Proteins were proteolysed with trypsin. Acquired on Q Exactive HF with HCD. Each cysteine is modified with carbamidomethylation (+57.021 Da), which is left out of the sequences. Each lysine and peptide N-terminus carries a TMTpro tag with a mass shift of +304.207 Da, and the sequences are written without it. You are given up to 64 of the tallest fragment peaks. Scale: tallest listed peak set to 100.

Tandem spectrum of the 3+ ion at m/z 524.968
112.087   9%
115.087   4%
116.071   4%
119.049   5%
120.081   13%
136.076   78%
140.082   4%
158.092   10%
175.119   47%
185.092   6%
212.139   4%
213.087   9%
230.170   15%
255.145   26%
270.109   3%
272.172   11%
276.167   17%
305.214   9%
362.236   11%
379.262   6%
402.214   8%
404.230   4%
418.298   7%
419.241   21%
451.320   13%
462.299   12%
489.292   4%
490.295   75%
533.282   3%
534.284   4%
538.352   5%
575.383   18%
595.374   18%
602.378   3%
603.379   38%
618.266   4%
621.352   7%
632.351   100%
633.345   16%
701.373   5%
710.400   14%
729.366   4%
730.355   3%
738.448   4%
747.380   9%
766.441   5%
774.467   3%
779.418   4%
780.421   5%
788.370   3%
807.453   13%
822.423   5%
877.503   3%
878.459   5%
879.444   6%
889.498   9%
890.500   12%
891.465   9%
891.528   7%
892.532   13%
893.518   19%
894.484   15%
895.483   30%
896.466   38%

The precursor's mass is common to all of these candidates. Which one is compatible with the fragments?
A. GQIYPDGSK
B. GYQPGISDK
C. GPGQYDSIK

A, sequence GQIYPDGSK. Matching the b and y ions to the spectrum gives 10 for A, 2 for B and 2 for C.

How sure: confident, 99%
Marked peaks: 136.08 [immonium Y] | 490.30 [b2] | 603.38 [b3] | 595.37 [y3] | 575.38 [a3] | 710.40 [y4] | 451.32 [y1] | 807.45 [y5] | 462.30 [a2] | 362.24 [b1] | 305.21 [whole tag] | 766.44 [b4] | 538.35 [y2] | 738.45 [a4] | 404.23 [y5(2+)] | 270.11 [int. PDG]